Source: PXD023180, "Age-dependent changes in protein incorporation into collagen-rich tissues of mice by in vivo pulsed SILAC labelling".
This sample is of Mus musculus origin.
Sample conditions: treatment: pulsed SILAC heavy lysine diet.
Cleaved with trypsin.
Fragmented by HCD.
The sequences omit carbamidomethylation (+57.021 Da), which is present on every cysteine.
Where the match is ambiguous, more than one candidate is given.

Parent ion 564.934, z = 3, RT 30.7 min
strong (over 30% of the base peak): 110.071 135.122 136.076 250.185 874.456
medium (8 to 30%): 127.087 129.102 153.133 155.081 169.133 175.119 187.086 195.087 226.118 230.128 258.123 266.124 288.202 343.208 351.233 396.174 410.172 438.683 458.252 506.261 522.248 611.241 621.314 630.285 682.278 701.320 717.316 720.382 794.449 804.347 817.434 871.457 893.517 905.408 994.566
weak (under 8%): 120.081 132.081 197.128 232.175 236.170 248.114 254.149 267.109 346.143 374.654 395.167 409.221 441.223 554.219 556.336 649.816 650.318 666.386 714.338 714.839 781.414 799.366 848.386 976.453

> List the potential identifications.
AGHESEAHGPVYPWR (prob. 99%)

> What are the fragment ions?
110.071: imm. H
127.087: int(GP-28)
136.076: imm. Y
155.081: int(GP)
169.133: int(PV-28)
175.119: y_1
195.087: int(GH)
197.128: int(PV)
248.114: b_3-18
254.149: int(GPV)
266.124: b_3
267.109: int(HE)
395.167: b_4
409.221: y_6^2
410.172: b_8^2
438.683: b_9^2
441.223: y_3-17
458.252: y_3
506.261: y_8^2
522.248: y_13^3
611.241: b_6
621.314: y_4
649.816: y_11^2
650.318: y_11^2 M+1
682.278: b_7
714.338: y_12^2
714.839: y_12^2 M+1
720.382: y_5
817.434: y_6
874.456: y_7